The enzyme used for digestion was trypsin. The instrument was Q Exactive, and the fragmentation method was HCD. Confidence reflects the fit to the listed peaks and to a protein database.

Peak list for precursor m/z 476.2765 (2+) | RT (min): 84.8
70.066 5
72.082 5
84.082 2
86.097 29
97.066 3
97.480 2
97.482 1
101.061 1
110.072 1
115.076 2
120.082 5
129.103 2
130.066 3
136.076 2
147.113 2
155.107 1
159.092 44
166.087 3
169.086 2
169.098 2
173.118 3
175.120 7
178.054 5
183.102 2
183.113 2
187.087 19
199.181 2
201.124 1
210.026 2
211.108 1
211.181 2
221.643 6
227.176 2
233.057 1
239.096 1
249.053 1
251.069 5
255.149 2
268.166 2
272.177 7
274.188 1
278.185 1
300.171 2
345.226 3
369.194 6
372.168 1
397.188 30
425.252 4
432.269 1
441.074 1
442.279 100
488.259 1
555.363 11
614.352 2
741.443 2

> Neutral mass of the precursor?
With 1.00728 as the proton mass, (m/z − 1.00728) × 2 = 950.538 Da.

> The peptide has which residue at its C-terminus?
Arginine [R].

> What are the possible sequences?
[Gln->pyro-Glu]-QVWLPAVR [99%]

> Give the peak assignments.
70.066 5 immonium P
72.082 5 immonium V
84.082 2 ?
86.097 29 immonium L/I
97.066 3 ?
97.480 2 ?
97.482 1 ?
101.061 1 ?
110.072 1 ?
115.076 2 ?
120.082 5 ?
129.103 2 ?
130.066 3 ?
136.076 2 ?
147.113 2 ?
155.107 1 ?
159.092 44 immonium W
166.087 3 ?
169.086 2 ?
169.098 2 internal PA
173.118 3 ?
175.120 7 y1
178.054 5 ?
183.102 2 ?
183.113 2 a2
187.087 19 ?
199.181 2 ?
201.124 1 ?
210.026 2 ?
211.108 1 b2
211.181 2 ?
221.643 6 y4 2+
227.176 2 ?
233.057 1 ?
239.096 1 ?
249.053 1 ?
251.069 5 ?
255.149 2 ?
268.166 2 internal PAV
272.177 7 internal WL-CO
274.188 1 y2
278.185 1 y5 2+
300.171 2 internal WL
345.226 3 y3
369.194 6 a3
372.168 1 ?
397.188 30 b3
425.252 4 y4-NH3
432.269 1 ?
441.074 1 ?
442.279 100 y4
488.259 1 ?
555.363 11 y5
614.352 2 ?
741.443 2 y6

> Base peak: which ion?
m/z 442.279: y4, the last 4 residues (PAVR), charge 1+.

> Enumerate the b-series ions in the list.
b2 and b3.

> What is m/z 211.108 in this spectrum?
At m/z 211.108 the ion is b2, which denotes the first 2 residues (QV), charge 1+.

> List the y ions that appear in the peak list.
y1, y2, y3, y4, y5 and y6.